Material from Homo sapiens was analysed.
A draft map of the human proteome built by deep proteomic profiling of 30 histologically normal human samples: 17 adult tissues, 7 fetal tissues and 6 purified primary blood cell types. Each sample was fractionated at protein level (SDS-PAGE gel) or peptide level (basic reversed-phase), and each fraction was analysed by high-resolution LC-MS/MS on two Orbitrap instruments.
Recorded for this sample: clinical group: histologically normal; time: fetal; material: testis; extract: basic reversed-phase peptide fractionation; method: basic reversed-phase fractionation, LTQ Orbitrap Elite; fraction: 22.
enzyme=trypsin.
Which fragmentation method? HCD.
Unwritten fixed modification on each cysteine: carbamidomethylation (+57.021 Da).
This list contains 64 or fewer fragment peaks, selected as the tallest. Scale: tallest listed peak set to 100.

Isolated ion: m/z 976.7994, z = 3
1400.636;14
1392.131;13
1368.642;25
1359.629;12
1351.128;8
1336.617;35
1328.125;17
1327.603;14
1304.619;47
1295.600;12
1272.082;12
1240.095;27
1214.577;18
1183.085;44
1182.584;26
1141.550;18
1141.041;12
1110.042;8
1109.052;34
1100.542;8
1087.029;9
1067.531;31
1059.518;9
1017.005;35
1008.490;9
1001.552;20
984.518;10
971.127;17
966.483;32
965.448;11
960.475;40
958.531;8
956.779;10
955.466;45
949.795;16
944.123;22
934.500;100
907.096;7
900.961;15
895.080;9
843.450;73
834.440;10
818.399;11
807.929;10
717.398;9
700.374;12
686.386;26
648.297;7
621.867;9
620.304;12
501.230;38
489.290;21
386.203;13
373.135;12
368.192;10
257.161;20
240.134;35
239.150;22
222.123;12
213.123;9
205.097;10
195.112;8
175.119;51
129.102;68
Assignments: 175.119 [y1 +R], 489.290 [y4 +TGR], 717.398 [y6 +VE], 1001.552 [y9 +NAV], 621.867 [y11^2+ +KI], 686.386 [y12^2+ +E], 807.929 [y14^2+ +NE], 843.450 [y15^2+ +A], 900.961 [y16^2+ +D], 966.483 [y17^2+ +M], 1017.005 [y18^2+ +T], 1067.531 [y19^2+ +T], 1141.041 [y20^2+ +M[Oxidation]], 1214.577 [y21^2+ +F], 1336.617 [y23^2+ +ED], 1400.636 [y24^2+ +Q], 257.161 [b2 +KQ], 386.203 [b3 +E], 501.230 [b4 +D], 648.297 [b5 +F], 700.374 [y6-17], 984.518 [y9-17], 834.440 [y15-18^2+], 1008.490 [y18-17^2+], 1109.052 [y20-64^2+], 1182.584 [y21-64^2+], 1304.619 [y23-64^2+], 1327.603 [y23-18^2+], 1392.131 [y24-17^2+], 239.150 [b2-18], 240.134 [b2-17], 368.192 [b3-18], 1368.642 [b24-18^2+], 620.304 [a5], 955.466 [precursor-64^3+], 971.127 [precursor-17^3+], 373.135 [internal-QED], 1141.550 [y20^2+ iso1], 1183.085 [y21-64^2+ iso1]
Candidates, best first:
#1 KQEDFM[Oxidation]TTMDANEEKINAVVETGRR	confident
Elemental formula: C120H198N36O45S2; Theoretical neutral mass: 2927.3753 Da; Backbone bonds with an ion: 17 of 24; Neutral mass: 2927.376 Da; Stretches of unproven order: N12-E13, K15-I16, N17-V19, V20-E21, T22-R24